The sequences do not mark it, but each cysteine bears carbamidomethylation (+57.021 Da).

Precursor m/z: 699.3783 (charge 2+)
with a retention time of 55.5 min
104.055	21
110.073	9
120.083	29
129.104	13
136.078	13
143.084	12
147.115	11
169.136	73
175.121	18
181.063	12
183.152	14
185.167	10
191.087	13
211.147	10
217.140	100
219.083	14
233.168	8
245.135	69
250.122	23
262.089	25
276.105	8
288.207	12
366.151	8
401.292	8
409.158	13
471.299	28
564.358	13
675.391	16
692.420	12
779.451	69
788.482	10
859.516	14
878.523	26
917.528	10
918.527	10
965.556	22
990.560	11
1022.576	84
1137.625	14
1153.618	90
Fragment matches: 175.121 -> y1 +R | 288.207 -> y2 +I | 401.292 -> y3 +I | 564.358 -> y4 +Y | 692.420 -> y5 +Q | 779.451 -> y6 +S | 878.523 -> y7 +V | 965.556 -> y8 +S | 1022.576 -> y9 +G | 1153.618 -> y10 +M | 245.135 -> b2 +LM | 675.391 -> y5-NH3 | 217.140 -> a2 | 276.105 -> int MGS | 104.055 -> imm. M | 136.078 -> imm. Y
Proposed sequence: LMMGSVSQYIIR
Assignment confidence: near certain, 99%
Modifications: none
Molecular formula: C61H104N16O17S2
Mass error: +15.3 ppm
Matched intensity: 59%
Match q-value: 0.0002
Precursor neutral mass: 1396.742 Da
Order not fixed by the main ion series: L1-M2
Likely also present: NM(ox)FMALGFPVQK, 2+, precursor 699.86. Ions: 147.115 -> y1 | 262.089 -> b2 | 409.158 -> b3 | 471.299 -> y4 | 788.482 -> y7 | 859.516 -> y8 | 990.560 -> y9 | 1137.625 -> y10

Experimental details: Sample conditions: material: bacterial cells; medium: meat simulation medium; time: exponential growth phase. Digestion protease: trypsin. Mass spectrometer Q Exactive HF-X, fragmentation HCD.